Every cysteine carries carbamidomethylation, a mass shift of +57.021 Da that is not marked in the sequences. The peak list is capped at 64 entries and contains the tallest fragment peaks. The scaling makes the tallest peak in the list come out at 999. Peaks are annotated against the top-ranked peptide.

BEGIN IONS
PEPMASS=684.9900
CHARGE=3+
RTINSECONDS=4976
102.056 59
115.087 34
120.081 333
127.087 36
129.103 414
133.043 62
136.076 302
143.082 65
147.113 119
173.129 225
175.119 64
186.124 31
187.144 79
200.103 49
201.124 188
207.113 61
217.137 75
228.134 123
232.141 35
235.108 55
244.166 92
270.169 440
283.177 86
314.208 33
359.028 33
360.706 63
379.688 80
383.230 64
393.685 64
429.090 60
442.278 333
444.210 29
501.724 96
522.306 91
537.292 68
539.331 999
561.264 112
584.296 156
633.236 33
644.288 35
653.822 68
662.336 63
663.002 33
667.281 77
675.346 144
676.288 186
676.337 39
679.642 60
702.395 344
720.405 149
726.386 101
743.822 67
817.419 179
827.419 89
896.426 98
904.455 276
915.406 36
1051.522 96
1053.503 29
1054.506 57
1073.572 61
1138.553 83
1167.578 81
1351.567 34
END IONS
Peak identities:
175.119: y1 +R
232.141: y2 +G
442.278: y4 +PL
539.331: y5 +P
270.169: y5^2
702.395: y6 +Y
817.419: y7 +D
904.455: y8 +S
1051.522: y9 +F
1138.553: y10 +S
283.177: b3 +PGK
393.685: b7^2
915.406: b8 +E
501.724: b9^2 +S
1351.567: b12 +FSD
676.288: b12^2
522.306: y5-NH3
561.264: y10-NH3^2
667.281: b12-H2O^2
127.087: a2
186.124: int. GK
207.113: int. SF-CO
235.108: int. SF
633.236: int. PM[+15.9949]CVE
102.056: immonium E
120.081: immonium F
133.043: immonium C(cam)
136.076: immonium Y
Ranking:
* PGKPM[+15.9949]CVESFSDYPPLGR	firm
Elemental formula: C90H137N23O28S2
Calculated monoisotopic mass: 2051.9445 Da
Share of listed intensity explained: 59%
Residues the ladder does not order: P1-K3, P4-V7, P15-L16

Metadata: This sample is of Homo sapiens origin. Experimental condition: strain: K562; material: cytoplasmic fraction; extract: total protein; method: nanoLC-MS/MS Q Exactive Plus, data-dependent. Fragmentation used: HCD.